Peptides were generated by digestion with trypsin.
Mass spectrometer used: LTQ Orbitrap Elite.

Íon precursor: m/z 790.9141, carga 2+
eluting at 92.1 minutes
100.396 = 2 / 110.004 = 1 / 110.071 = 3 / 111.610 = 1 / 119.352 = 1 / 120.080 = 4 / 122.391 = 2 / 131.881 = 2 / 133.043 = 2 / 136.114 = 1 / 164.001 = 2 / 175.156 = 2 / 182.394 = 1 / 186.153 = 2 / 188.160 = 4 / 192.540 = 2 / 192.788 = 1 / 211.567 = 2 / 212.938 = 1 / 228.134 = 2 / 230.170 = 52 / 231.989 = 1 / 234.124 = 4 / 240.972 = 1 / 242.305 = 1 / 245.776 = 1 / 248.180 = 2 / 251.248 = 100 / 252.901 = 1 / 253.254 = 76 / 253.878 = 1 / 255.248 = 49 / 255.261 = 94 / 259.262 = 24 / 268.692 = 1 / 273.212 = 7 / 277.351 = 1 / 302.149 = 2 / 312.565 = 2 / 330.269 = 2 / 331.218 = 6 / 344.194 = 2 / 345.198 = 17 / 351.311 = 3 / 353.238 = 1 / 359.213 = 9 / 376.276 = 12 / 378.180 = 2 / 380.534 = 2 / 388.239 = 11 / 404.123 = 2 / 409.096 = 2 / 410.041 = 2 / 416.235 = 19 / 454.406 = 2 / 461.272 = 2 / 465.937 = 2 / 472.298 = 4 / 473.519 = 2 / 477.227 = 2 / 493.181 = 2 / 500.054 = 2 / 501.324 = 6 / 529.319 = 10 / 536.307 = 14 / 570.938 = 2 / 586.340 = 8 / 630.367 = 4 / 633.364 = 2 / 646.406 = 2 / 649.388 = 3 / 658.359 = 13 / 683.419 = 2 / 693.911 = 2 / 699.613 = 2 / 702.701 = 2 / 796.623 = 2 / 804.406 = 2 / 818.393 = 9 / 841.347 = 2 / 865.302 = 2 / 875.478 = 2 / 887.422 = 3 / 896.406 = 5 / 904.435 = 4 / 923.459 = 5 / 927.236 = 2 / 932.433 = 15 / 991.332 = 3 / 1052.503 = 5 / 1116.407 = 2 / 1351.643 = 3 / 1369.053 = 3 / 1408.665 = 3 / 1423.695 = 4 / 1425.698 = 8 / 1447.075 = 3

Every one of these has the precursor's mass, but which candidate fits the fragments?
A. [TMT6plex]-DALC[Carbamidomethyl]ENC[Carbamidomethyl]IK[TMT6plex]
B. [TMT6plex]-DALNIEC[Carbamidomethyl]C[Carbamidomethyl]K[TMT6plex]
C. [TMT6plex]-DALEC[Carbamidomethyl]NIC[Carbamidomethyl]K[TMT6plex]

[TMT6plex]-DALEC[Carbamidomethyl]NIC[Carbamidomethyl]K[TMT6plex], choice C.

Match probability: 99%
Explained peaks:
133.043  immonium C(cam)
230.170  tag ion
345.198  b1
376.276  y1
388.239  a2
416.235  b2
501.324  a3
529.319  b3
536.307  y2
630.367  a4
649.388  y3
658.359  b4
818.393  b5
904.435  a6
923.459  y5
932.433  b6
1052.503  y6